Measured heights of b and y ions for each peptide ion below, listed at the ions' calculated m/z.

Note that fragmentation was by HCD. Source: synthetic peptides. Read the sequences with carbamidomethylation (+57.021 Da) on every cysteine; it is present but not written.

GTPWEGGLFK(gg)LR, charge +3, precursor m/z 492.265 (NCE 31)
  159.076 [41] b(2)
  175.119 [23] y(1)
  265.674 [8] y(3)^2
  288.203 [50] y(2)
  339.208 [45] y(4)^2
  395.750 [6] y(5)^2
  517.293 [23] y(8)^2
  530.341 [84] y(3)
  610.333 [14] y(9)^2
  658.859 [100] y(10)^2
  677.409 [78] y(4)
  790.493 [8] y(5)
  847.515 [13] y(6)
  904.536 [57] y(7)
  1033.579 [71] y(8)
  1219.658 [14] y(9)

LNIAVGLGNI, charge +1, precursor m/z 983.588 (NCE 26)
  228.134 [35] b(2)
  303.166 [15] y(3)
  341.218 [46] b(3)
  412.255 [83] b(4)
  473.272 [68] y(5)
  511.324 [97] b(5)
  568.345 [100] b(6)
  572.340 [81] y(6)
  643.377 [31] y(7)
  681.429 [77] b(7)
  738.451 [30] b(8)
  756.461 [16] y(8)
  852.494 [29] b(9)

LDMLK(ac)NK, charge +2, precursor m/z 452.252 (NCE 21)
  147.113 [5] y(1)
  229.118 [61] b(2)
  261.156 [11] y(2)
  338.197 [28] y(5)^2
  360.159 [20] b(3)
  395.710 [3] y(6)^2
  431.261 [43] y(3)
  473.243 [4] b(4)
  544.345 [37] y(4)
  643.348 [3] b(5)
  675.386 [100] y(5)
  790.413 [67] y(6)

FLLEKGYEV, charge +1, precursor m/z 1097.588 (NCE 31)
  261.160 [100] b(2)
  374.244 [44] b(3)
  503.286 [30] b(4)
  595.309 [78] y(5)
  631.381 [12] b(5)
  688.403 [51] b(6)
  724.351 [23] y(6)
  837.435 [15] y(7)
  851.466 [34] b(7)
  950.519 [3] y(8)
  980.509 [25] b(8)

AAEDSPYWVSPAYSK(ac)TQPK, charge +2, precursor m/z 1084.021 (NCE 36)
  143.081 [20] b(2)
  147.113 [4] y(1)
  244.166 [64] y(2)
  272.124 [7] b(3)
  372.224 [8] y(3)
  387.151 [4] b(4)
  473.272 [28] y(4)
  474.183 [14] b(5)
  643.377 [25] y(5)
  730.409 [37] y(6)
  734.299 [12] b(7)
  893.473 [22] y(7)
  920.378 [10] b(8)
  964.510 [11] y(8)
  1019.447 [4] b(9)
  1061.563 [84] y(9)
  1148.595 [100] y(10)
  1247.663 [41] y(11)
  1433.742 [15] y(12)